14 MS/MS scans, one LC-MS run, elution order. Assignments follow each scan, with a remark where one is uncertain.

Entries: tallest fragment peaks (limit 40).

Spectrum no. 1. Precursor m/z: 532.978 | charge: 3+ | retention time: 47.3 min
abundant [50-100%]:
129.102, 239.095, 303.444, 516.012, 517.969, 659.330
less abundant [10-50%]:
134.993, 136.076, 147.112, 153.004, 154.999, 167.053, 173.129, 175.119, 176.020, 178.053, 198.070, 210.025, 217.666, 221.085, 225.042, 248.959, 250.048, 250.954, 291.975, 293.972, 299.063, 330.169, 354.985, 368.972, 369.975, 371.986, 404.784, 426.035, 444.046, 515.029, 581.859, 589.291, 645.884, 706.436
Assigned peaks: 175.119 [y(1)+ +R], 659.330 [y(5)+], 330.169 [y(5)++], 581.859 [b(10)++], 645.884 [b(11)++ +Q], 706.436 [b(6)-NH3+]
Putative peptide: LRRPVTLTPQQMR isolated at M+1 (75%)

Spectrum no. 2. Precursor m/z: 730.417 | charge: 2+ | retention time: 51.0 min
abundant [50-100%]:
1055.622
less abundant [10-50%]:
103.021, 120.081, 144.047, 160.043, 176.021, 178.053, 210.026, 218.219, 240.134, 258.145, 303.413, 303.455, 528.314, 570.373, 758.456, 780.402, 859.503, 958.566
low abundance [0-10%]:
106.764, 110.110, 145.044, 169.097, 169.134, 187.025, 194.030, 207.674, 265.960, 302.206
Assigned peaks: 570.373 [y(5)+], 758.456 [y(7)+ +ST], 859.503 [y(8)+ +T], 958.566 [y(9)+ +V], 1055.622 [y(10)+ +P], 528.314 [y(10)++], 258.145 [b(3)+ +VSA], 169.097 [b(2)-H2O+], 240.134 [b(3)-H2O+], 120.081 [F immonium]
Putative peptide: VSAFPVTSTPVKAR (90%)
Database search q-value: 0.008

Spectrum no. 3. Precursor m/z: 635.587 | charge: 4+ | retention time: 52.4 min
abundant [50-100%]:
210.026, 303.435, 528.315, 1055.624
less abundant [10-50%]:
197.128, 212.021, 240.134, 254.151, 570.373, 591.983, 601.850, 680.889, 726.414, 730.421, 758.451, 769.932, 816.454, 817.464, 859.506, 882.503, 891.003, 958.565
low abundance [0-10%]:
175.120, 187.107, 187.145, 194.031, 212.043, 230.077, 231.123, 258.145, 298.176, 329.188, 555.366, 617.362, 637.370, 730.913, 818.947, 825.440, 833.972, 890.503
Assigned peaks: 175.120 [y(1)+ +R], 555.366 [y(5)+], 882.503 [y(8)+ +PET], 726.414 [y(13)++], 769.932 [y(14)++ +S], 833.972 [y(15)++ +Q], 890.503 [y(16)++ +I], 230.077 [b(2)+ +DN], 825.440 [y(15)-NH3++], 891.003 [y(16)++ M+1]
Putative peptide: DNSNNTLIQSPSEKKPETPVALR isolated at M+1 (85%)
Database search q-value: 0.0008 | Species: Drosophila virilis

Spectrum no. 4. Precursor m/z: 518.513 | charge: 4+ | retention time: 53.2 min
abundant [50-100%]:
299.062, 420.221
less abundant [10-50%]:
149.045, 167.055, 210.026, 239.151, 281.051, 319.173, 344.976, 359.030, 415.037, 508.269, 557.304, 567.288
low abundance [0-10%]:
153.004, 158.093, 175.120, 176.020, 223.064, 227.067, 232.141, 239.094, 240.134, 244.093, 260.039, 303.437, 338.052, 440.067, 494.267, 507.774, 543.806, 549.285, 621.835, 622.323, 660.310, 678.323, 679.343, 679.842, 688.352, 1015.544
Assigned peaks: 175.120 [y(1)+ +R], 232.141 [y(2)+ +G], 319.173 [y(3)+ +S], 567.288 [y(5)+ +FT], 420.221 [b(3)+ +QKY], 688.352 [b(12)++], 158.093 [y(1)-NH3+], 549.285 [y(5)-H2O+], 678.323 [y(6)-NH3+], 239.151 [b(2)-H2O+], 240.134 [b(2)-NH3+], 507.774 [b(9)-H2O++], 508.269 [b(9)-NH3++], 557.304 [b(10)-H2O++], 621.835 [b(11)-H2O++], 622.323 [b(11)-NH3++], 679.343 [b(12)-H2O++], 679.842 [b(12)-NH3++], 244.093 [int. DQ]
Putative peptide: QKYGKVEQAVEDQFTSGR isolated at M+1 (90%)
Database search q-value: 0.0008 | Species: Drosophila virilis

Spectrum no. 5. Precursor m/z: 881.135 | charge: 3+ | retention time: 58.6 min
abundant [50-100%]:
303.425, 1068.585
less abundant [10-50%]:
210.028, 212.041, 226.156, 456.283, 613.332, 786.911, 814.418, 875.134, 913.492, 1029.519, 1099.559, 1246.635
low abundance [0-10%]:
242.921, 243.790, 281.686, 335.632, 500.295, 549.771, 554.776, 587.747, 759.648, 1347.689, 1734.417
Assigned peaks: 814.418 [y(8)+], 913.492 [y(9)+ +V], 1099.559 [y(11)+ +AD], 1246.635 [y(12)+ +F], 1347.689 [y(13)+ +T], 786.911 [y(15)++ +PK], 1068.585 [b(9)+], 875.134 [precursor-NH3+++], 226.156 [int. PK]
Putative peptide: QRLNLSQLDPKTFADVHSSGLASR isolated at M+1 (90%)
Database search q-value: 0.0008 | Species: Drosophila virilis

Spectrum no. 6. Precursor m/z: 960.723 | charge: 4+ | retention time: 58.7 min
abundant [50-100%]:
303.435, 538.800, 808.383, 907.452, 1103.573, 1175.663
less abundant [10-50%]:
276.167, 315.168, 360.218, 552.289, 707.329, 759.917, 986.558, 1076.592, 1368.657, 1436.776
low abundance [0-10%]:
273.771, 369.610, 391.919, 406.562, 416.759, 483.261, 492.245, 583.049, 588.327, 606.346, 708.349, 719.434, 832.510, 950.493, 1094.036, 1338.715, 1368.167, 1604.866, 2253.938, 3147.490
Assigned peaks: 276.167 [y(2)+ +TR], 492.245 [y(4)+ +TD], 707.329 [y(6)+ +SQ], 808.383 [y(7)+ +T], 907.452 [y(8)+ +V], 1103.573 [y(10)+ +PV], 552.289 [y(10)++], 606.346 [b(5)+], 719.434 [b(6)+ +L], 360.218 [b(6)++], 832.510 [b(7)+ +L], 416.759 [b(7)++], 1076.592 [b(9)+ +ED], 538.800 [b(9)++], 1175.663 [b(10)+ +V], 588.327 [b(10)++], 950.493 [b(16)++], 1368.167 [b(23)++], 1368.657 [b(23)++ M+1]
Putative peptide: RHAQLLLEDVPEEQLQQQM(+15.99)ESSEPVVTSQTDTR isolated at M+2 (80%)

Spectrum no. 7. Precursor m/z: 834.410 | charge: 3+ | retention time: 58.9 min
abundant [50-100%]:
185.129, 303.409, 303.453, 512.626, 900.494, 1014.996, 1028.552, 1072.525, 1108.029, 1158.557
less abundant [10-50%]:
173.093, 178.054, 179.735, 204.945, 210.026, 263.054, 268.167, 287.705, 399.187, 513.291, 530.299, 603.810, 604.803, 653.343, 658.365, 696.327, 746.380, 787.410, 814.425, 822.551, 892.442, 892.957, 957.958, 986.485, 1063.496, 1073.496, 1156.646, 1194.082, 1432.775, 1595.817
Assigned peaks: 530.299 [y(4)+], 658.365 [y(5)+ +Q], 787.410 [y(6)+ +E], 900.494 [y(7)+ +L], 1028.552 [y(8)+ +Q], 1156.646 [y(9)+ +K], 1432.775 [y(11)+ +EF], 1595.817 [y(12)+ +Y], 892.442 [y(14)++ +ST], 957.958 [y(15)++ +M], 986.485 [y(16)++ +G], 1014.996 [y(17)++ +G], 1072.525 [y(18)++ +D], 1108.029 [y(19)++ +A], 1158.557 [y(20)++ +T], 1194.082 [y(21)++ +A], 185.129 [b(2)+ +IA], 1063.496 [y(18)-H2O++], 268.167 [b(3)-H2O+], 173.093 [int. AT]
Putative peptide: IATADGGMSTYEFKQLEQQNIR isolated at M+1 (99%)
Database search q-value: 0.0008 | Species: Drosophila virilis

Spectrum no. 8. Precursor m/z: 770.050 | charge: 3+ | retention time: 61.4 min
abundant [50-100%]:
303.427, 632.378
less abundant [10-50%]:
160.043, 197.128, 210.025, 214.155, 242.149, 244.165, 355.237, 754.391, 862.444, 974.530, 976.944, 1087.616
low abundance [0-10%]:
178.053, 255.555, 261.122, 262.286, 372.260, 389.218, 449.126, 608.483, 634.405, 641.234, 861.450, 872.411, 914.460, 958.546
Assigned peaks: 244.165 [y(2)+ +PK], 372.260 [y(3)+ +K], 632.378 [y(5)+ +PY], 861.450 [y(7)+ +ND], 974.530 [y(8)+ +L], 1087.616 [y(9)+ +L], 976.944 [y(16)++], 242.149 [b(2)+ +QL], 355.237 [b(3)+ +L], 754.391 [b(7)-H2O+], 214.155 [a(2)+], 261.122 [int. PY], 389.218 [int. PYK], 449.126 [int. C(+57.02)C(+57.02)Q]
Putative peptide: QLLSC(+57.02)AVC(+57.02)C(+57.02)QLLNDPYKPK isolated at M+1 (90%)
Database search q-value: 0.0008

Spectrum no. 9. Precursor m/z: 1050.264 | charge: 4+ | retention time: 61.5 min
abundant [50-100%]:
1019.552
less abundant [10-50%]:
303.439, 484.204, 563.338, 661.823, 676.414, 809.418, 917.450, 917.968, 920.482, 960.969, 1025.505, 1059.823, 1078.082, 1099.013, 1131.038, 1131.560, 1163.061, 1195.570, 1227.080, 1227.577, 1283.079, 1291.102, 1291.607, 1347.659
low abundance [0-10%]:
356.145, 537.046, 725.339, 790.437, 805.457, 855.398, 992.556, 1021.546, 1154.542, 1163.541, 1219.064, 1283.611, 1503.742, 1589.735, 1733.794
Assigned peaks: 790.437 [y(6)+], 661.823 [y(11)++], 809.418 [y(14)++ +PVV], 917.450 [y(16)++ +SE], 960.969 [y(17)++ +S], 1025.505 [y(18)++ +E], 1099.013 [y(19)++ +M(+15.99)], 1163.061 [y(20)++ +Q], 1227.080 [y(21)++ +Q], 1291.102 [y(22)++ +Q], 1347.659 [y(23)++ +L], 1059.823 [y(27)+++], 563.338 [b(5)+], 676.414 [b(6)+ +L], 805.457 [b(7)+ +E], 920.482 [b(8)+ +D], 1019.552 [b(9)+ +V], 1503.742 [y(13)-NH3+], 1131.038 [y(20)-CH4SO++], 1154.542 [y(20)-NH3++], 356.145 [int. PEE], 484.204 [int. PEEQ], 1227.577 [y(21)++ M+1], 1291.607 [y(22)++ M+1]
Putative peptide: HAQLLLEDVPEEQLQQQM(+15.99)ESSEPVVTSQTDTRMNLR isolated at M+2 (65%) or HAQLLLEDVPEEQ(+0.98)LQQQM(+15.99)ESSEPVVTSQTDTRMNLR isolated at M+1 (20%)
A deamidated peptide is hard to tell from a heavier isotope of the unmodified one.

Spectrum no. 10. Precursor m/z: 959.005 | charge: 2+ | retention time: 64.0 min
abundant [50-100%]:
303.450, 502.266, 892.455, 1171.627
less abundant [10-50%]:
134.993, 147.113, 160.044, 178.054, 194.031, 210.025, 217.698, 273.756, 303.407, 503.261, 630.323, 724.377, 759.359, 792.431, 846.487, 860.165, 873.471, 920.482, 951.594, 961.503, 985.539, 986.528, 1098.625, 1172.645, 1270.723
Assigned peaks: 147.113 [y(1)+ +K], 502.266 [y(5)+], 630.323 [y(7)+ +GA], 759.359 [y(8)+ +E], 985.539 [y(10)+ +LI], 1171.627 [y(12)+ +SV], 1270.723 [y(13)+ +V]
Putative peptide: ATESSGLVSVLIEGAPNSGK isolated at M+1 (90%)
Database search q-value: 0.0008 | Species: Drosophila virilis

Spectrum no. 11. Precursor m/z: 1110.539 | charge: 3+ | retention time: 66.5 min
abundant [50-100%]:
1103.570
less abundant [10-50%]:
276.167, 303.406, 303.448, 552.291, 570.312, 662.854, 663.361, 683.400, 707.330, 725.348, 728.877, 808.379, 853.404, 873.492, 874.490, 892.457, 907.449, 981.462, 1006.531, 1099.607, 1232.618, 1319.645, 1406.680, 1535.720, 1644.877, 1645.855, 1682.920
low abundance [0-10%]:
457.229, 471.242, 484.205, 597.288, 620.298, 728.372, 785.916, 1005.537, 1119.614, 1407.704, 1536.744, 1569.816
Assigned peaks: 276.167 [y(2)+ +TR], 620.298 [y(5)+ +QTD], 707.330 [y(6)+ +S], 808.379 [y(7)+ +T], 907.449 [y(8)+ +V], 1006.531 [y(9)+ +V], 1103.570 [y(10)+ +P], 552.291 [y(10)++], 1232.618 [y(11)+ +E], 1319.645 [y(12)+ +S], 1406.680 [y(13)+ +S], 1535.720 [y(14)+ +E], 683.400 [b(6)+], 1645.855 [b(14)-H2O+], 457.229 [int. LEDV], 471.242 [int. LLED], 484.205 [int. PEEQ], 597.288 [int. PEEQL], 725.348 [int. PEEQLQ]
Putative peptide: LLLEDVPEEQLQQQMESSEPVVTSQTDTR (90%)
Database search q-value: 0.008

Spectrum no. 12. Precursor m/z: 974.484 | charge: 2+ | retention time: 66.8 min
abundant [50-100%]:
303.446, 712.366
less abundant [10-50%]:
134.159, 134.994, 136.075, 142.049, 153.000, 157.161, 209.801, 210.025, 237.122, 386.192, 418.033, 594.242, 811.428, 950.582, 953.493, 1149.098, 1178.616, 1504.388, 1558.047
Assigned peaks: 712.366 [y(6)+], 811.428 [y(7)+ +V], 594.242 [b(5)+], 237.122 [a(2)+], 136.075 [Y immonium]
Putative peptide: TYDDVLDKWVPTYGFK isolated at M+1 (60%)

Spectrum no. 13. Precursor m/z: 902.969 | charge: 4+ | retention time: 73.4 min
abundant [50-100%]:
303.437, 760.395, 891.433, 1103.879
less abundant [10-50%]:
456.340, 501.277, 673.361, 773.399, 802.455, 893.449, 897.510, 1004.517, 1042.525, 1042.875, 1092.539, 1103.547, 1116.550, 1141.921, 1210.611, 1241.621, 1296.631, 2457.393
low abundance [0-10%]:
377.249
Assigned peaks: 501.277 [y(5)+], 673.361 [y(7)+ +TA], 760.395 [y(8)+ +S], 891.433 [y(9)+ +M], 1004.517 [y(10)+ +I], 1296.631 [y(12)+ +YE], 1103.547 [y(30)+++], 1103.879 [y(30)+++ M+1]
Putative peptide: ALLGQANTDLQHIAQHLLDKEYEIMSTASAAPR isolated at M+3 (35%) or ALLGQANTDLQHIAQ(+0.98)HLLDKEYEIMSTASAAPR isolated at M+2 (20%)
A deamidated peptide is hard to tell from a heavier isotope of the unmodified one.

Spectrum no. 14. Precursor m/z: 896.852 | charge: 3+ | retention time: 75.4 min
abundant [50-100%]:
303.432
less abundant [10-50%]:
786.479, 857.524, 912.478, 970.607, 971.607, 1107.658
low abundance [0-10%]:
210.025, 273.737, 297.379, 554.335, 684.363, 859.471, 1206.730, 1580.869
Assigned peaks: 786.479 [y(7)+], 857.524 [y(8)+ +A], 970.607 [y(9)+ +L], 1107.658 [y(10)+ +H], 554.335 [y(10)++], 1206.730 [y(11)+ +V], 684.363 [b(6)+], 912.478 [b(8)+ +LD], 1580.869 [b(15)+], 859.471 [b(16)++ +H], 971.607 [y(9)+ M+1]
Putative peptide: ILARDDLDKAADLAVHLAQIVSLAR isolated at M+1 (90%)
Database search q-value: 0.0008 | Species: Drosophila virilis

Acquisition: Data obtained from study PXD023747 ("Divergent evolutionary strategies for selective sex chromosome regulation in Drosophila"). The material is from Drosophila virilis. The study asks how the dosage compensation complex selects X-chromosome binding sites in Drosophila virilis compared with D. melanogaster. FLAG-tagged virilis MSL2 was affinity-purified and its interacting proteins identified by label-free mass spectrometry against FLAG-only control pull-downs, with 4 biological replicates each. Conditions of this sample: treatment: FLAG pull-down of MSL2vir-FLAG; extract: anti-FLAG affinity purification, on-bead tryptic digest. The protein sample was treated with trypsin for digestion. Instrument used: Q Exactive HF. Fragmentation used: HCD.